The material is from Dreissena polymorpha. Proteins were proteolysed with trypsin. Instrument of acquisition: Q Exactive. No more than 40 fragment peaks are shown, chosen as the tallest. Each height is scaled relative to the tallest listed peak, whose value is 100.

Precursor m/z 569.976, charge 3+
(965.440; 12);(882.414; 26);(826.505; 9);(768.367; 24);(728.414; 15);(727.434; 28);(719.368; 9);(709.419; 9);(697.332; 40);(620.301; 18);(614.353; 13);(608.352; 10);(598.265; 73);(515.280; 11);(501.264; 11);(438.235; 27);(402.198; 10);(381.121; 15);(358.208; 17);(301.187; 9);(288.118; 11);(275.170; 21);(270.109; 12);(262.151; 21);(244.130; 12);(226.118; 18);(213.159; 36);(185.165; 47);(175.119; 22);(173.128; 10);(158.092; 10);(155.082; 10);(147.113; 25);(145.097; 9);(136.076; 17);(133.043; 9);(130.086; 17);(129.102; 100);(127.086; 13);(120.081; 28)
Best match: IVIKDSAVNAVC(+57.02)YGAK
Probability: 0.99
Modifications: carbamidomethylation on C12; Chemical formula: C75H126N20O23S; Explained intensity: 65%; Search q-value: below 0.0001; Protein: Uncharacterized protein (DPMN_134783, A0A9D4JF71); Residues: 282-297; Species: Dreissena polymorpha; Precursor neutral mass: 1706.906 Da
Marked peaks:
  147.11 y1
  275.17 y3
  438.24 y4
  598.27 y5
  697.33 y6
  768.37 y7
  882.41 y8
  213.16 b2
  727.43 b7
  826.51 b8
  129.10 y1-H2O
  130.09 y1-NH3
  709.42 b7-H2O
  185.17 a2
  244.13 int KD
  381.12 int C(+57.02)YG
  402.20 int KDSA
  133.04 imm. C(cam)
  136.08 imm. Y